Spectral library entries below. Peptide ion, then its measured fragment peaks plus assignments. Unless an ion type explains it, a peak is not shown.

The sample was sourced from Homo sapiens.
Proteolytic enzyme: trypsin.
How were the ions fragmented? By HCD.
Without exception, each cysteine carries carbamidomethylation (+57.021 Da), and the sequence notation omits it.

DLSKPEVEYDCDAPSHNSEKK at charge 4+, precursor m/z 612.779
102.0551(13%) <E immonium>
110.0713(8%) <H immonium>
129.1021(100%) <y1-H2O>
130.0860(10%) <y1-NH3>
133.0428(7%) <C(cam) immonium>
136.0754(24%) <Y immonium>
147.1125(19%) <y1>
201.1229(57%) <a2>
229.1177(11%) <b2>
275.2070(5%) <y2>
455.2115(4%) <internal PEVE>
463.7367(7%) <y8^2+>
499.2557(9%) <y9^2+>
556.7697(4%) <y10^2+>
636.7841(9%) <y11^2+>
668.9570(5%) <y17^3+>
670.3389(9%) <b6>
694.2969(12%) <y12^2+>
775.8284(9%) <y13^2+>
898.4513(6%) <b8>
926.4675(9%) <y8>
1002.9304(6%) <y17^2+>
1003.4315(9%) <y17^2+ isotope>
Chance of being right: 99%